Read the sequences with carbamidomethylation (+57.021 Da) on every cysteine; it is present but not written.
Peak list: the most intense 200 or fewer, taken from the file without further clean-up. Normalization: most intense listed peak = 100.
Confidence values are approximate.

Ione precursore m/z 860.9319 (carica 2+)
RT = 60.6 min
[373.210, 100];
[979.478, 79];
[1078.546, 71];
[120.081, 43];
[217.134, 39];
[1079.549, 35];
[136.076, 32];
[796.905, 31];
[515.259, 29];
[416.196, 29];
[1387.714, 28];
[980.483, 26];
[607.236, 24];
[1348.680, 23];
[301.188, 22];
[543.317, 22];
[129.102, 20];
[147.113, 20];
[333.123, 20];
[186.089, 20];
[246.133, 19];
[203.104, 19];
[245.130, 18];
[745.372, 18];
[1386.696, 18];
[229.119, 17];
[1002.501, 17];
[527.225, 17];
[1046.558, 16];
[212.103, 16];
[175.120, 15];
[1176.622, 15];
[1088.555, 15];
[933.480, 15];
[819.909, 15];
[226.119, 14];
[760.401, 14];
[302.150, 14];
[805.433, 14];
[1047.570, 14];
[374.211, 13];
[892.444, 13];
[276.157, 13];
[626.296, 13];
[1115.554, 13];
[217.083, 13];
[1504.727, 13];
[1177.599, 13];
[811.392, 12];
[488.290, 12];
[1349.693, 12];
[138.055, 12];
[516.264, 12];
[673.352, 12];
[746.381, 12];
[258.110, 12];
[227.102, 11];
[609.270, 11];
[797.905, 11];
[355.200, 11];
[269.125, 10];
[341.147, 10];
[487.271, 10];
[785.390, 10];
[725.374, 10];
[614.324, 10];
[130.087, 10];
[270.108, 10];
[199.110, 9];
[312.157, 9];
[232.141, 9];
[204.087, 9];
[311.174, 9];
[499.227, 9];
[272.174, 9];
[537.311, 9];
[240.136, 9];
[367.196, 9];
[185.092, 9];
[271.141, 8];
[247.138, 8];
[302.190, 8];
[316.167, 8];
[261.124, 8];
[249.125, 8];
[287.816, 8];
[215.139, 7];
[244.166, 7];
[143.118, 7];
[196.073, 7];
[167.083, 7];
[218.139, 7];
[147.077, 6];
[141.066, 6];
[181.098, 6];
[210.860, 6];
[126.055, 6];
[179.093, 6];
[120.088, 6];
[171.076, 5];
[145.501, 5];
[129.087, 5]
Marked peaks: imm. F = 120.081, y1-H2O = 129.102, y1-NH3 = 130.087, y1 = 147.113, b3 = 226.119, int(GNV) = 271.141, y2 = 276.157, int(PFG) = 302.150, int(APF) = 316.167, y3-H2O = 355.200, y3 = 373.210, y3 isotope = 374.211, int(PFGN) = 416.196, b6-NH3 = 527.225, y5 = 543.317, b7-NH3 = 626.296, y7 = 745.372, y7 isotope = 746.381, y15(2+) = 796.905, y8 = 892.444, y9 = 979.478, y9 isotope = 980.483, y10 = 1078.546, y10 isotope = 1079.549
Candidates: {"GAPFGNVVSFSDGLPEK": 0.99}
Mods: none
Formula: C78H117N19O25
Precursor mass error: +1.4 ppm
Share of listed intensity explained: 40%
Backbone bonds with an ion: 10 of 16
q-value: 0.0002
Observed mass: 1719.849 Da
Stretches of unproven order: G1-A2, F4-V7, S11-D12, G13-L14

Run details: Apoplastic fluid or o-chlorophenol-extracted culture medium proteins (or gel pieces) reduced with TCEP, alkylated, Lys-C/trypsin digested, C18 desalted; flagellin digests extracted without trypsin. Nano-LC C18, Q Exactive DDA, HCD top10. Conditions of this sample: organism: Arabidopsis thaliana; strain: Columbia; material: submerged culture medium; genotype: wild type; medium: B5 liquid medium with 1% sucrose; extract: Lys-C/trypsin digest. The digestion used trypsin. The peptide ions were fragmented by HCD; the mass spectrometer was Q Exactive.